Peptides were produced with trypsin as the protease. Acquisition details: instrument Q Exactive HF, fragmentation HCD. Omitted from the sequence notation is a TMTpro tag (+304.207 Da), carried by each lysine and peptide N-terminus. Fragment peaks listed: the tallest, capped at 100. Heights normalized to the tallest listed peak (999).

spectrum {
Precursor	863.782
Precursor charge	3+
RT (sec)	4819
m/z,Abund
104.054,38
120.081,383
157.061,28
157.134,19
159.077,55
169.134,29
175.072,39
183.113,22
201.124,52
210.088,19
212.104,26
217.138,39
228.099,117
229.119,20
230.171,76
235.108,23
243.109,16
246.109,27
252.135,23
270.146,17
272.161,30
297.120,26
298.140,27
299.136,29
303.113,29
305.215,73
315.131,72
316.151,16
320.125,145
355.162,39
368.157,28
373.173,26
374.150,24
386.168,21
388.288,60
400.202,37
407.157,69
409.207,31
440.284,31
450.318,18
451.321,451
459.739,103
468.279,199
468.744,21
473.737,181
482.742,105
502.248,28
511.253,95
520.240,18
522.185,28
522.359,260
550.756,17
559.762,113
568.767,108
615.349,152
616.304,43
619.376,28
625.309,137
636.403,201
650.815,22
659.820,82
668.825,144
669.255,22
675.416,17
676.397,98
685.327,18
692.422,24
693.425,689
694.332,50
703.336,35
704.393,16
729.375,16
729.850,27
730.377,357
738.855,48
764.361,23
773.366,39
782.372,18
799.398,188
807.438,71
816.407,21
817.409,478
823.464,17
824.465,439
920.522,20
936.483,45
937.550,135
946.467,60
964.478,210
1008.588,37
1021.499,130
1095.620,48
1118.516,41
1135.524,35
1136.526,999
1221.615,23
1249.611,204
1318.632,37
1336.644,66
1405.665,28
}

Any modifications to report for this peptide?
Modifications to report: none.

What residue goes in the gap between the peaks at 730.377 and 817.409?
For a gap of 87.032, the match is serine (S), with residue mass 87.032.

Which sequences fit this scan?
YFDSFGDLSSASAIMGNAK
P(correct): 99%
Other contenders: none

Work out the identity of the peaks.
1136.526,b7
693.425,y4
817.409,b4
451.321,y1
824.465,y5
120.081,immonium F
730.377,b3
522.359,y2
964.478,b5
1249.611,b8
636.403,y3
468.279,b1
799.398,b4-18
615.349,b2
320.125,FGD internal
937.550,y6
1021.499,b6
228.099,SSA-18 internal
676.397,y4-17
305.215,intact tag
807.438,y5-17
407.157,DSFG internal
1336.644,b9
946.467,b5-18
159.077,SA internal
201.124,LS internal
1095.620,y8
936.483,a5
1118.516,b7-18
175.072,SS internal
104.054,immonium M
1318.632,b9-18
1008.588,y7
440.284,a1
272.161,SAI internal
303.113,MGN internal
157.061,SS-18 internal
1405.665,b10-18
619.376,y3-17
246.109,SSA internal
298.140,DLS-18 internal
373.173,GDLS internal
374.150,MGNA internal
235.108,SF internal
1221.615,a8
183.113,LS-18 internal
920.522,y6-17
229.119,DL internal
675.416,y4-18
243.109,GNA internal
316.151,DLS internal

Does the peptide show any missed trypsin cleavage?
The peptide contains none.

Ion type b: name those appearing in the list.
b1, b2, b3, b4, b5, b6, b7, b8 and b9.

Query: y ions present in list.
y1, y2, y3, y4, y5, y6, y7 and y8.